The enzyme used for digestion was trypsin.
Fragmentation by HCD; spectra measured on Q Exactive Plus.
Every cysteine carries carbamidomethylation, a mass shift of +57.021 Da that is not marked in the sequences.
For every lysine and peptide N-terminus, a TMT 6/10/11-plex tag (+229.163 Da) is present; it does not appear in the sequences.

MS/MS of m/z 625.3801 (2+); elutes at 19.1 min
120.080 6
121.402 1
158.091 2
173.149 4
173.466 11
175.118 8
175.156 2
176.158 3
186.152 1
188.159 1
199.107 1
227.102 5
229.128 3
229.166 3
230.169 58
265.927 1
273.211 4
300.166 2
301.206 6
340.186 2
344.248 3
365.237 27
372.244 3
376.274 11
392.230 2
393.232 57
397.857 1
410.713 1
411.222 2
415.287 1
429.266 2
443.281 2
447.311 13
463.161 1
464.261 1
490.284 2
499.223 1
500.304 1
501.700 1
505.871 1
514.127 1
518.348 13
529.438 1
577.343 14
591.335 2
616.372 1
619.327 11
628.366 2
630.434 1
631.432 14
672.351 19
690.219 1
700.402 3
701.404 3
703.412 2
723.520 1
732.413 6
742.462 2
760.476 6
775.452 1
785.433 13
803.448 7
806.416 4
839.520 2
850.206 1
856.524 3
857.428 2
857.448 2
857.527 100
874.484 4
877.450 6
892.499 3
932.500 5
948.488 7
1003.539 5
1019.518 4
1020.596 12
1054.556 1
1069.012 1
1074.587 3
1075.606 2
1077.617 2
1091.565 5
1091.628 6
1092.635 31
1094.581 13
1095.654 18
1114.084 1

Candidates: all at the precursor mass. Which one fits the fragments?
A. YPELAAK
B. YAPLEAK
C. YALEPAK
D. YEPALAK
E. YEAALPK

YPELAAK, candidate A.

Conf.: firm, 99%
Identified fragments: 199.107 [PE-CO internal], 227.102 [PE internal], 230.169 [whole tag], 340.186 [PEL internal], 365.237 [a1], 376.274 [y1], 393.232 [b1], 411.222 [PELA internal], 429.266 [y6 2+], 447.311 [y2], 490.284 [b2], 518.348 [y3], 591.335 [a3], 616.372 [p-H2O 2+], 619.327 [b3], 631.432 [y4], 732.413 [b4], 742.462 [y5-H2O], 760.476 [y5], 775.452 [a5], 785.433 [b5-H2O], 803.448 [b5], 839.520 [y6-H2O], 857.527 [y6], 874.484 [b6]
Probably mixed in: AAAGGDLFAAR (2+), giving 175.118 [y1], 372.244 [b2], 443.281 [b3], 464.261 [y4], 500.304 [b4], 577.343 [y5], 672.351 [b6], 806.416 [y8], 877.450 [y9], 932.500 [b8], 948.488 [y10], 1003.539 [b9]